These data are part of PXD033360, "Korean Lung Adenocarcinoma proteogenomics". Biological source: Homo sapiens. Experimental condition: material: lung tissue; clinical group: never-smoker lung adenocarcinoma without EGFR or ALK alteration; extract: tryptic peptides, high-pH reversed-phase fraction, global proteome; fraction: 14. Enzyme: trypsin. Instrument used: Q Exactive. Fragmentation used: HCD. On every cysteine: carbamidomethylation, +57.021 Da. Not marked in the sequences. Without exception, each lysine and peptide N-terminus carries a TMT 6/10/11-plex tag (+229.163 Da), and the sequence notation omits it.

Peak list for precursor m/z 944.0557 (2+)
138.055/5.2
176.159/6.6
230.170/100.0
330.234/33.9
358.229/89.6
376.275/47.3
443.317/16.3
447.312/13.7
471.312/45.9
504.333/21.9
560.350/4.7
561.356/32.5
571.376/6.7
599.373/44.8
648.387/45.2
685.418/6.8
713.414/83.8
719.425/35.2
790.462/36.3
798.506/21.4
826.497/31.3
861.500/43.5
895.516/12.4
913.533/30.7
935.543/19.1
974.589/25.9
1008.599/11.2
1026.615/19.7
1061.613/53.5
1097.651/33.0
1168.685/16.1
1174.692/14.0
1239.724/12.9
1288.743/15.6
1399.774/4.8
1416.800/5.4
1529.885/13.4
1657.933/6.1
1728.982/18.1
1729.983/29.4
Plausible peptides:
* QLQNISLAAASGGAK | very strong
Modifications: only the fixed ones
Chemical formula: C76[13C]8H145N21[15N]2O25
Calculated monoisotopic mass: 1886.0991 Da
Share of listed intensity explained: 94%
Organism: Homo sapiens
Peak labels: 230.170 -> intact tag; 330.234 -> a(1); 358.229 -> b(1); 376.275 -> y(1); 443.317 -> a(2); 447.312 -> y(2); 471.312 -> b(2); 504.333 -> y(3); 561.356 -> y(4); 571.376 -> a(3); 599.373 -> b(3); 648.387 -> y(5); 685.418 -> a(4); 713.414 -> b(4); 719.425 -> y(6); 790.462 -> y(7); 798.506 -> a(5); 826.497 -> b(5); 861.500 -> y(8); 895.516 -> b(6)-H2O; 913.533 -> b(6); 935.543 -> p-NH3++; 974.589 -> y(9); 1008.599 -> b(7)-H2O; 1026.615 -> b(7); 1061.613 -> y(10); 1097.651 -> b(8); 1168.685 -> b(9); 1174.692 -> y(11); 1239.724 -> b(10); 1288.743 -> y(12); 1399.774 -> y(13)-NH3; 1416.800 -> y(13); 1529.885 -> y(14)